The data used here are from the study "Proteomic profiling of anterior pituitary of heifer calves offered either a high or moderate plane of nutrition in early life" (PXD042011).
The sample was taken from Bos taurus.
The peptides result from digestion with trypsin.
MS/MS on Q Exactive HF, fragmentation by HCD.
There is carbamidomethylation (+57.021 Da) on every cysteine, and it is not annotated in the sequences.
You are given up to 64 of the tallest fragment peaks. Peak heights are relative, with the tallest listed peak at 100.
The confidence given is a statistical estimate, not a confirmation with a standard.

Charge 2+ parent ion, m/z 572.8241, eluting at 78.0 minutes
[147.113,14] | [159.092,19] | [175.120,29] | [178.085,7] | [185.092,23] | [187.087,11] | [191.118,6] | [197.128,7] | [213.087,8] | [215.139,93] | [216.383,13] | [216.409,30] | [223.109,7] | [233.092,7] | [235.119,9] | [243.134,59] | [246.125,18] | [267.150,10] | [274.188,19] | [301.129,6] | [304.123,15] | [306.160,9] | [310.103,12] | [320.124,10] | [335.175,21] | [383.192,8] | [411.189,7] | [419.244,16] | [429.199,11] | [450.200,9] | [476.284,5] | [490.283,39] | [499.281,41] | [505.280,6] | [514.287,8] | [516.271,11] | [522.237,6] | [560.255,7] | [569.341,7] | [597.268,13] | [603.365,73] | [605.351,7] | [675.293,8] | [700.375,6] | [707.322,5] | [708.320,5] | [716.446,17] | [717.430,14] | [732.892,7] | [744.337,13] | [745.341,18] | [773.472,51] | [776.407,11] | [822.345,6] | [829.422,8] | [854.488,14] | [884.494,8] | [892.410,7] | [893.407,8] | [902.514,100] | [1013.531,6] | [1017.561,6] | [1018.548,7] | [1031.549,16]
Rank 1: LEEGILALMR
Confidence in the match: 0.99
Alternatives: n/a
Mods: none; Mass error: +1.3 ppm; Matched intensity: 48%; Backbone bonds with an ion: 9 of 9; Precursor neutral mass: 1143.634 Da; Cleavage: one end was not made by the enzyme; Residues the ladder does not order: none
Marked peaks:
- 175.12: y1
- 306.16: y2
- 419.24: y3
- 490.28: y4
- 603.37: y5
- 716.45: y6
- 773.47: y7
- 902.51: y8
- 1031.55: y9
- 243.13: b2
- 429.20: b4
- 411.19: b4-H2O
- 215.14: a2